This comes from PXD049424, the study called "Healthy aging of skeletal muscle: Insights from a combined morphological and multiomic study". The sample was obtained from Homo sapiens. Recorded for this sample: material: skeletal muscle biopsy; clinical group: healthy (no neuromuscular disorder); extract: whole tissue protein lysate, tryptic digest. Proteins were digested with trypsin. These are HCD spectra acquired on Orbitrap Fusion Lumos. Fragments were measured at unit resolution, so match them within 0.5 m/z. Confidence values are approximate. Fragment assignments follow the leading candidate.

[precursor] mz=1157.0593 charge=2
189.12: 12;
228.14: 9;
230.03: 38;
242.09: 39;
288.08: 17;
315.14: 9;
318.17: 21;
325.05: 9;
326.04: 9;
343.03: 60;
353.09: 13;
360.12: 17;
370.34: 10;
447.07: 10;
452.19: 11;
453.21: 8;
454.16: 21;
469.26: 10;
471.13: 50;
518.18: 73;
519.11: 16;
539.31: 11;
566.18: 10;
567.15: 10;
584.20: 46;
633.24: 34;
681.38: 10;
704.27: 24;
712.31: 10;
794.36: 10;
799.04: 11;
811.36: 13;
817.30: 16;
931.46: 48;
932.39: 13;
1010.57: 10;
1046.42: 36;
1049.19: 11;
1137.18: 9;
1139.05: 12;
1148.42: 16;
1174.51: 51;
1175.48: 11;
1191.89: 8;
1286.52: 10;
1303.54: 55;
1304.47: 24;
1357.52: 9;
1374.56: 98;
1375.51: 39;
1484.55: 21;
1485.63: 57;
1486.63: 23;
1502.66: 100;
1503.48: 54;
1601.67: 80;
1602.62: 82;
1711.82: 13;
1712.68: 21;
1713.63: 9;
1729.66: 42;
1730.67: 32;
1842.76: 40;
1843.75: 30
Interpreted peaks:
y1: 189.12
y2: 318.17
y3: 447.07
y4: 518.18
y5: 633.24
y6: 704.27
y7: 817.30
y8: 931.46
y9: 1046.42
y10: 1174.51
y11: 1303.54
y12: 1374.56
y13: 1502.66
y14: 1601.67
y15: 1729.66
y16: 1842.76
b2: 230.03
b3: 343.03
b4: 471.13
b5: 584.20
b6: 712.31
b7: 811.36
b9: 1010.57
y11-NH3: 1286.52
y12-NH3: 1357.52
y13-H2O: 1484.55
y13-NH3: 1485.63
y15-H2O: 1711.82
y15-NH3: 1712.68
b3-H2O: 325.05
b3-NH3: 326.04
b4-NH3: 454.16
b5-H2O: 566.18
b5-NH3: 567.15
b7-NH3: 794.36
a3: 315.14
y4 13C: 519.11
y8 13C: 932.39
y10 13C: 1175.48
y11 13C: 1304.47
y12 13C: 1375.51
y13-NH3 13C: 1486.63
y13 13C: 1503.48
y14 13C: 1602.62
y15-NH3 13C: 1713.63
y15 13C: 1730.67
y16 13C: 1843.75
Putative peptide: NDLQLQVQAEQDNLADAEER[Methyl]
Chance of being right: 0.80
Other possibilities: NDLQLQVQAEQDNLADAEE[Methyl]R, probability 0.10
Same sequence; the site is what is uncertain.